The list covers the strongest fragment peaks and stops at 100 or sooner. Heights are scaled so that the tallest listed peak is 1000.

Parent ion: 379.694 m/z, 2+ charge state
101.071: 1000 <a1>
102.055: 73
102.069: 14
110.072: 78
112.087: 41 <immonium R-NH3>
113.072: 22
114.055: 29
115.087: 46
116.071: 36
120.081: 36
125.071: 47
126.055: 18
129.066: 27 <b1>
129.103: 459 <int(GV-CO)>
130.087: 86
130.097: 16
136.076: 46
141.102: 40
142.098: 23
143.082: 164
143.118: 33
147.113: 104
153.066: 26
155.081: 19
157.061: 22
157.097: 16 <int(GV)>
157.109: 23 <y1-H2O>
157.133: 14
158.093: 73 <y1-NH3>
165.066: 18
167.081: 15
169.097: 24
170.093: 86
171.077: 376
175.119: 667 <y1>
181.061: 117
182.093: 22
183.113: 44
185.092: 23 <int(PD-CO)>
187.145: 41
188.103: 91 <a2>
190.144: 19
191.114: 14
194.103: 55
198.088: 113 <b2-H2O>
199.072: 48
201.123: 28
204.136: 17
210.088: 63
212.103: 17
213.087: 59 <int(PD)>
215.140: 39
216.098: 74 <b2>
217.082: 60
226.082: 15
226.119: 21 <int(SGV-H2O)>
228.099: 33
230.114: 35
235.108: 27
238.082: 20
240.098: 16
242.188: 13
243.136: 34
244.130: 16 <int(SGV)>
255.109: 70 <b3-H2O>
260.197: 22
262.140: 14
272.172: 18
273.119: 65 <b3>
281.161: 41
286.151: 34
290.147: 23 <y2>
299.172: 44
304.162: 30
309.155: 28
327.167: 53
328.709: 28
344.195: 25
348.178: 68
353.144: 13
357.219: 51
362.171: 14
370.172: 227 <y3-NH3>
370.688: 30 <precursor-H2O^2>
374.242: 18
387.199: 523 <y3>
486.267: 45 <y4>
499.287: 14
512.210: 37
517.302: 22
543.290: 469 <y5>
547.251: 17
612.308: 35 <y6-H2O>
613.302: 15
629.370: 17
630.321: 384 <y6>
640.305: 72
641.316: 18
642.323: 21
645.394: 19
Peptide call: (+57.02)-ASGVPDR, high
Elemental formula: C30H51N11O12
Explained intensity: 60%
Cleavages seen: 6 of 6
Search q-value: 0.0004
Organism: Pteropus alecto
Order not fixed by the main ion series: none

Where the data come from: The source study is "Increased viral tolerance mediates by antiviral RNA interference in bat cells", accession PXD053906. The analysed material came from Pteropus alecto. Conditions of this sample: strain: PaKi (bat kidney cell line); material: cell lysate immunoprecipitate; treatment: Sindbis virus (SINV-GFP) infection; dose: MOI 0.5; time: 24 h post infection; extract: J2 anti-dsRNA antibody pull-down. Digest: trypsin. Fragment spectra were generated by HCD and measured on Q Exactive HF.